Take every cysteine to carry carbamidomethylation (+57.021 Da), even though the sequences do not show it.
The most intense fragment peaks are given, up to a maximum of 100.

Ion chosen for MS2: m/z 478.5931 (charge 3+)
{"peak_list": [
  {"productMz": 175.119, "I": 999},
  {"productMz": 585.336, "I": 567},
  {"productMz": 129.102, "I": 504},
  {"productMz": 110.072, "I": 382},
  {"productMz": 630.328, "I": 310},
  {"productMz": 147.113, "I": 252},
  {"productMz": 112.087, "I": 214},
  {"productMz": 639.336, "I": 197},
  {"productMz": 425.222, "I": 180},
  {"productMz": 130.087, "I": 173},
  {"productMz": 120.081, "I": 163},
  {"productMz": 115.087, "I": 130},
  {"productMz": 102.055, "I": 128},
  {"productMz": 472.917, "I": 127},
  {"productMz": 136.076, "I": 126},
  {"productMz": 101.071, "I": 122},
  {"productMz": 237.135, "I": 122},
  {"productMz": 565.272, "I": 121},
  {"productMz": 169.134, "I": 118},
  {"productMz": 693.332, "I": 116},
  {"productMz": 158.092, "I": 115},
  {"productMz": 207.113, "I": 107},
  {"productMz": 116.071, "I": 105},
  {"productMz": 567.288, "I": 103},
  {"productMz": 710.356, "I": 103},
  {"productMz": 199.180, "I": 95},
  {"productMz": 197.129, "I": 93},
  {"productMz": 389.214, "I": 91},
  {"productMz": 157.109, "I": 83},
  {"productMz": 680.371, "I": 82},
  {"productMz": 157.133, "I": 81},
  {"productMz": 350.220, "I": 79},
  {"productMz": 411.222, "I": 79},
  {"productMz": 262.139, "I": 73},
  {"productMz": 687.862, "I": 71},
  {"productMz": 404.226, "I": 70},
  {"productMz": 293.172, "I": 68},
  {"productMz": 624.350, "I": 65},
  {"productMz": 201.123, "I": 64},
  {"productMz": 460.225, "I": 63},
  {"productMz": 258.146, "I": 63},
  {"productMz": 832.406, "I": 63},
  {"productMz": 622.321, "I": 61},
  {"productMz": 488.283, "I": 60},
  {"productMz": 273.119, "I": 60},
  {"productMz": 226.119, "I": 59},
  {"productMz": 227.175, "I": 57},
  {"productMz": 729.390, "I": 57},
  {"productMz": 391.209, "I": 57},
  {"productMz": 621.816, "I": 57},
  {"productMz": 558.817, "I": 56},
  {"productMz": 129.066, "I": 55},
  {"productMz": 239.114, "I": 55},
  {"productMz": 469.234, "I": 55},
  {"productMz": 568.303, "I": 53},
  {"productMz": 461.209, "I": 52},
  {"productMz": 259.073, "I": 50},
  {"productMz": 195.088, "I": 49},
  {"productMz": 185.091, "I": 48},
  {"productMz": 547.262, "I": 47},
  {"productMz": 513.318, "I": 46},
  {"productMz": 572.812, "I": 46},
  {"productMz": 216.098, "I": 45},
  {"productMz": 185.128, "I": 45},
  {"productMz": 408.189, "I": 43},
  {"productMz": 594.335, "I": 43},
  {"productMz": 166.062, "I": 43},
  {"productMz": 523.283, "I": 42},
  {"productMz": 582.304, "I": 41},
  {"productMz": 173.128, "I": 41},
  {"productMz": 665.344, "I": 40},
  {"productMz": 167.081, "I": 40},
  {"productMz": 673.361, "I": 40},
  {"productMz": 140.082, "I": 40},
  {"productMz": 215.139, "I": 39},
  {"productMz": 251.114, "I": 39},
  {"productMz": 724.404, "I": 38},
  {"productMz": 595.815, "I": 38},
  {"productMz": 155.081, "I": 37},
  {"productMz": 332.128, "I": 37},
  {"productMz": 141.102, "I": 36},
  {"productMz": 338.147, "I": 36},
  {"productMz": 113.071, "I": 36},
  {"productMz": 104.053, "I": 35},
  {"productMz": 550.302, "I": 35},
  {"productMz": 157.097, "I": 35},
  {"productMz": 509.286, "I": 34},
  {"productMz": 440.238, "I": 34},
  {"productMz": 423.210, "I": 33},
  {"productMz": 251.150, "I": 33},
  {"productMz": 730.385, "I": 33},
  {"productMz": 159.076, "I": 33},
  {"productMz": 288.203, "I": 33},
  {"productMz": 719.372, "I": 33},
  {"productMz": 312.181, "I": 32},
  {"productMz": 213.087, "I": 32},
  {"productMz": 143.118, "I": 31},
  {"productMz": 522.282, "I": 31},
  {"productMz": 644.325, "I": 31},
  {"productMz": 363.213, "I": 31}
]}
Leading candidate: RSFSSQRPVVDR
Certainty: very high
Modified residues: none; Calculated mass: 1432.7535 Da; Explained intensity: 49%; Source protein: Protein PRRC2B (PRRC2B, Q5JSZ5); Residues: 1419-1430; Taxon: Homo sapiens; Observed mass: 1432.757 Da; Residues whose order the peaks leave open: none
Explained peaks: y1 at 175.119, y3 at 389.214, y4 at 488.283, y5 at 585.336, y5++ at 293.172, y9++ at 522.282, y10++ at 595.815, y11++ at 639.336, b3 at 391.209, b5 at 565.272, b6 at 693.332, b7++ at 425.222, b9++ at 523.283, b10++ at 572.812, b11++ at 630.328, y1-H2O at 157.109, y1-NH3 at 158.092, y2-NH3 at 273.119, y5-NH3 at 568.303, y6-NH3 at 724.404, b4-H2O at 460.225, b4-NH3 at 461.209, b5-H2O at 547.262, b7-NH3 at 832.406, b11-NH3++ at 621.816, a3 at 363.213, p-NH3+++ at 472.917, PV-CO internal at 169.134, PV internal at 197.129, SQ internal at 216.098, PVVD internal at 411.222, imm. Q at 101.071, imm. R-NH3 at 112.087, imm. F at 120.081, b11-NH3++ isotope at 622.321

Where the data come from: The sample derives from Homo sapiens. Experimental condition: material: cell line; strain: OVCAR5. Proteolysis was carried out with trypsin. Precursor fragmentation: HCD.